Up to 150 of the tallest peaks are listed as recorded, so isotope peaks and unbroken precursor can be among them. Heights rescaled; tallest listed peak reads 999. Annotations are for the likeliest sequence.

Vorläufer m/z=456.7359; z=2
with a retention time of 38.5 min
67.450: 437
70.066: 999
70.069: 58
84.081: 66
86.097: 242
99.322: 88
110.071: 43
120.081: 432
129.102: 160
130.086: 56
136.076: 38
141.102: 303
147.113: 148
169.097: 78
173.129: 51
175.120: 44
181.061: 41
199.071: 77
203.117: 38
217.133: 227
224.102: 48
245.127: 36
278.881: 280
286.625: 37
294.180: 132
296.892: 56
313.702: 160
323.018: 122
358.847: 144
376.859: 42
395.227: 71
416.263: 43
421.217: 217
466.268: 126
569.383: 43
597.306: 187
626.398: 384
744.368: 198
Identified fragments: imm P = 70.066, imm K-NH3 = 84.081, imm F = 120.081, y(1)-H2O = 129.102, y(1)-NH3 = 130.086, a(2) = 141.102, y(1) = 147.113, b(2) = 169.097, int(PF-CO) = 217.133, int(PF) = 245.127, y(2) = 294.180, y(3) = 395.227, y(7)^2 = 421.217, y(4) = 466.268, y(5) = 597.306, y(6) = 744.368
Rank 1: APFMATFK, 0.99
Chemical formula: C44H65N9O10S
Calculated mass: 911.4575 Da
Precursor mass error: -0.3 ppm
Share of listed intensity explained: 58%
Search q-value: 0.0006
From protein: Phosphatidylinositol 4-kinase STT4 (STT4, P37297)
Organism: Saccharomyces cerevisiae
Measured neutral mass: 911.457 Da

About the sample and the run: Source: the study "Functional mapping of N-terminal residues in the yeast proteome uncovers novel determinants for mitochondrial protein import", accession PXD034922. This one is from Saccharomyces cerevisiae. Recorded for this sample: strain: BY4741; material: cells; genotype: MAK3-protein A tagged; treatment: bait Mak3p (NatC); extract: IgG affinity purification of translating ribosomes (sel-TRAP). Cleaved with trypsin. Instrument: Q Exactive, HCD.